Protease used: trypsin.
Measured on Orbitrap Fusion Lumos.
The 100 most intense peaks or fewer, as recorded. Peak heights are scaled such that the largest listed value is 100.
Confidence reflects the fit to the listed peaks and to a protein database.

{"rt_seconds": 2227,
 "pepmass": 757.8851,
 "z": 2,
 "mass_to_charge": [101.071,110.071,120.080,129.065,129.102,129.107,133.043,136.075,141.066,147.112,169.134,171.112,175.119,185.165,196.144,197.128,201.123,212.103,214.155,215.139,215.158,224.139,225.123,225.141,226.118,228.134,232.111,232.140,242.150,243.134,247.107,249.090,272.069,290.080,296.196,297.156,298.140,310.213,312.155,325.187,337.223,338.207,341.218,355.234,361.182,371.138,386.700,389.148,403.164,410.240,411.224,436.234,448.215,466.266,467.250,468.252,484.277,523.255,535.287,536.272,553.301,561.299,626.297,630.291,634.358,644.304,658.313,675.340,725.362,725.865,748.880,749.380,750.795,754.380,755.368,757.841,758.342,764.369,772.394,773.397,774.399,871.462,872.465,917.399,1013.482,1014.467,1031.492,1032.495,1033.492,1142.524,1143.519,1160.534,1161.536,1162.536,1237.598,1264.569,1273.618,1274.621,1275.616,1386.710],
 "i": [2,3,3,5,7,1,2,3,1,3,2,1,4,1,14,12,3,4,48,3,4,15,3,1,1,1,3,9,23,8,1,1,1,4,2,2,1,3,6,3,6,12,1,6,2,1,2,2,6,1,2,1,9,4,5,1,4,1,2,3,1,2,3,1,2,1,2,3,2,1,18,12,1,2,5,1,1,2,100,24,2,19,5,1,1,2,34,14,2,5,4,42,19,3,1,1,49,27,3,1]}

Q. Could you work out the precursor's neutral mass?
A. 1513.756 Da, calculated as (m/z − 1.00728) × 2.

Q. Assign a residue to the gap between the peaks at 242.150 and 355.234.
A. The spacing of 113.084 matches leucine or isoleucine (L/I), whose residue mass is 113.084.

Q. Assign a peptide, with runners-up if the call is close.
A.
1. QIIEC(+57.02)VPNISEGR 99%

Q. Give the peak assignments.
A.
mz,ion
175.119,y1
232.140,y2
361.182,y3
448.215,y4
561.299,y5
675.340,y6
772.394,y7
386.700,y7++
871.462,y8
436.234,y8++
1031.492,y9
1160.534,y10
1273.618,y11
1386.710,y12
242.150,b2
355.234,b3
484.277,b4
644.304,b5
658.313,y6-NH3
754.380,y7-H2O
755.368,y7-NH3
1013.482,y9-H2O
1014.467,y9-NH3
1142.524,y10-H2O
224.139,b2-H2O
225.123,b2-NH3
337.223,b3-H2O
338.207,b3-NH3
466.266,b4-H2O
467.250,b4-NH3
626.297,b5-H2O
725.362,b6-H2O
101.071,a1
214.155,a2
748.880,prec-H2O++
169.134,internal VP-CO
197.128,internal VP
201.123,internal IS
212.103,internal PN
215.139,internal IE-CO
228.134,internal NI
243.134,internal IE
272.069,internal EC(+57.02)-H2O
290.080,internal EC(+57.02)
325.187,internal PNI
371.138,internal EC(+57.02)V-H2O
389.148,internal EC(+57.02)V
403.164,internal IEC(+57.02)
133.043,imm(C(cam))
215.158,a2 13C
225.141,b2-H2O 13C
468.252,b4-NH3 13C
749.380,prec-H2O++ 13C
773.397,y7 13C
774.399,y7 13C2
872.465,y8 13C
1032.495,y9 13C
1033.492,y9 13C2
1143.519,y10-H2O 13C
1161.536,y10 13C
1162.536,y10 13C2
1274.621,y11 13C
1275.616,y11 13C2